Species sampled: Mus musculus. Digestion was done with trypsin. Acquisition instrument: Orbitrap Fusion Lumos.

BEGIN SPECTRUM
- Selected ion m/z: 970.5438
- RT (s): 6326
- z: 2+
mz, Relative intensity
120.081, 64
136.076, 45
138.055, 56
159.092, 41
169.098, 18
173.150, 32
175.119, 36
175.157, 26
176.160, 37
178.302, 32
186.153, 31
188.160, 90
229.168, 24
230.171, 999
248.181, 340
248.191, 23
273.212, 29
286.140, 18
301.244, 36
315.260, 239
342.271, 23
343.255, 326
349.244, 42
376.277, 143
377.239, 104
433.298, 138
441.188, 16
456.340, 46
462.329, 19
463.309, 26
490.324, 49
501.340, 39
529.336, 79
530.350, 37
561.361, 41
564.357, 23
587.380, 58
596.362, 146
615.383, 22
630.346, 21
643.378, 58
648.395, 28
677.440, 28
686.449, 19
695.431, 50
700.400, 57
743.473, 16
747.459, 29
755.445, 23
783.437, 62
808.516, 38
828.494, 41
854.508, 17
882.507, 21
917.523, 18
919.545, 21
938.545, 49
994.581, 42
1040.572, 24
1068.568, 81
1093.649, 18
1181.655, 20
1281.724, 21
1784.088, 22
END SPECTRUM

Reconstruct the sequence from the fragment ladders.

For the precursor at m/z 970.5438 in charge state 2+, the neutral mass is 1939.073 Da.

In the y series, reading runs from the C-terminus and begins at water plus a proton (19.018):
y1 376.277: +357.259 = K(+229.16)
y2 433.298: +57.021 = G
y3 596.362: +163.064 = Y
y4 695.431: +99.069 = V
y5 808.516: +113.085 = L/I
y 994.581: +186.065 = a gap that could be W, or A + D, or E + G
y 1093.649: +99.068 = V
The whole peptide (MH+) lies 846.43 above the last y ion, matching a stretch that the mass alone does not identify

The b series is read from the N-terminus and starts from a proton (1.007):
b1 343.255: +342.248 = L/I with the terminal +229.16
b2 529.336: +186.081 = W
b3 643.378: +114.042 = N
b4 700.400: +57.022 = G

Given the precursor mass, the b ion at 700.400 and the y ion at 1093.649 break bonds that are 147.04 apart: M(+15.99)

Together the steps give (tmt)-LWNGM(ox)V[186.065 Da]LVYGK(tmt), with each open stretch written as its mass. L stands for leucine or isoleucine, which have the same mass.

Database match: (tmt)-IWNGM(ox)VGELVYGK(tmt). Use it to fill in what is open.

GE accounts for the 186.065 gap (calc. 186.064).
Peptide mass: 1939.064 Da (calculated).

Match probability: 99%
Marked peaks: 136.076 imm Y | 159.092 imm W | 230.171 tag ion | 286.140 VGE internal | 315.260 a1 | 343.255 b1 | 376.277 y1 | 433.298 y2 | 501.340 a2 | 529.336 b2 | 596.362 y3 | 615.383 a3 | 643.378 b3 | 695.431 y4 | 700.400 b4 | 783.437 b5-CH4SO | 808.516 y5 | 882.507 b6-CH4SO | 919.545 y6-H2O | 938.545 precursor-CH4SO 2+ | 994.581 y7 | 1068.568 b8-CH4SO | 1093.649 y8 | 1181.655 b9-CH4SO